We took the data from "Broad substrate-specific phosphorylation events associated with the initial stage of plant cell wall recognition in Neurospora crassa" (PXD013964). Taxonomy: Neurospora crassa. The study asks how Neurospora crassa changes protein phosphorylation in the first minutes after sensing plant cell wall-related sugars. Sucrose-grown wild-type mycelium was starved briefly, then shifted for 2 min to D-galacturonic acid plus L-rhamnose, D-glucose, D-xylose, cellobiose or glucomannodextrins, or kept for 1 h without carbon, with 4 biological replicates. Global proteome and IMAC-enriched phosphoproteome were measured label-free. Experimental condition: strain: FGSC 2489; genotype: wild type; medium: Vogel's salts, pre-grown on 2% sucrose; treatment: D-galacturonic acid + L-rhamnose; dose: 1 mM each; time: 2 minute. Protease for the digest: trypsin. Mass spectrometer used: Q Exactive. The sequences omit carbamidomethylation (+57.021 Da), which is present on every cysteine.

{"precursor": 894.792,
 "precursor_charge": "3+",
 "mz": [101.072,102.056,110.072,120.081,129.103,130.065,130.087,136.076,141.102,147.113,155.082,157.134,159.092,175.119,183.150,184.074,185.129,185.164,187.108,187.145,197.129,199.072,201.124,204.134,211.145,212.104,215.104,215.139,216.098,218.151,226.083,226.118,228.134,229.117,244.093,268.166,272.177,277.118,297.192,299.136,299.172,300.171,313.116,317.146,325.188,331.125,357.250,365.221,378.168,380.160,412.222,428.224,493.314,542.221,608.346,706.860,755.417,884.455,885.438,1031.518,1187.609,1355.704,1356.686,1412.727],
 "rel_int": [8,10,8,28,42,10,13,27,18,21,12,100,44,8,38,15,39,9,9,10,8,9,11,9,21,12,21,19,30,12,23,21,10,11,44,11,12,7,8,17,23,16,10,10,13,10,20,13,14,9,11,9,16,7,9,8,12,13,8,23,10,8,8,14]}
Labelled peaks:
- y1+, 147.11
- y2+, 218.15
- y3+, 365.22
- y4+, 493.31
- y5+, 608.35
- y6+, 755.42
- y7+, 884.46
- y8+, 1031.52
- y10+, 1187.61
- y12+, 1355.70
- y13+, 1412.73
- y13++, 706.86
- b2+, 185.13
- b3+, 299.17
- y1-H2O+, 129.10
- y1-NH3+, 130.09
- y2-NH3+, 201.12
- a2+, 157.13
- int GPA, 226.12
- int AGV, 228.13
- int SQT-H2O, 299.14
- int NES-H2O, 313.12
- int SQT, 317.15
- int PAGV, 325.19
- int NES, 331.13
- imm(Q), 101.07
- imm(E), 102.06
- imm(F), 120.08
- imm(W), 159.09
Sequence: AINESQTILWNGPAGVFEFDKFAK
ID confidence: 0.99
Mods: none; Formula: C125H184N30O36; Theoretical neutral mass: 2681.3490 Da; Matched intensity: 53%; Protein: Phosphoglycerate kinase (pgk-1, P38667); Position in protein: 327-350; Measured neutral mass: 2681.354 Da; Residues whose order the peaks leave open: A1-I2, E4-N11, P13-A14, G15-V16